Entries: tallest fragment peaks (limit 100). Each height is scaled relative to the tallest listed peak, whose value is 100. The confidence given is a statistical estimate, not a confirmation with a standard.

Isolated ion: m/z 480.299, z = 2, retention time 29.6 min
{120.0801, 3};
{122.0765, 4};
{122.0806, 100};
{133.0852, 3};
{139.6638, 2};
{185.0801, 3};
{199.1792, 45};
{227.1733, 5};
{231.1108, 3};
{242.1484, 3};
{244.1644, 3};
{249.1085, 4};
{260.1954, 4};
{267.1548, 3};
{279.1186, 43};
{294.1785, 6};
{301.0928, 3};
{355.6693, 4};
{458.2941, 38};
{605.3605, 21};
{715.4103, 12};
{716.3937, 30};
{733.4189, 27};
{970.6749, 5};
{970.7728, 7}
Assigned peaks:
m/z 260.1954: y_2
m/z 458.2941: y_4
m/z 605.3605: y_5
m/z 733.4189: y_6
m/z 227.1733: b_2
m/z 294.1785: y_5-H2O^2
m/z 715.4103: y_6-H2O
m/z 716.3937: y_6-NH3
m/z 199.1792: a_2
m/z 242.1484: int. IQ
m/z 120.0801: Imm-F
ID: LIQFPTLK
Reliability: firm, 99%
Elemental formula: C47H78N10O11
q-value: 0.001
Organism: Spironucleus salmonicida
Precursor neutral mass: 958.583 Da
Residues the ladder does not order: P5-T6, L7-K8

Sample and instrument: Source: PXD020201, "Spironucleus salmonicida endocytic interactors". Organism(s): Spironucleus salmonicida. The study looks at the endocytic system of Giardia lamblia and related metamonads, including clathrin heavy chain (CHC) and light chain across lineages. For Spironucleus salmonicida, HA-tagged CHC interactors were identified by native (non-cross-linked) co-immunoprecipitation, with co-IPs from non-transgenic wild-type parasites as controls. Proteolysis was carried out with trypsin. Acquired on Orbitrap Fusion Lumos.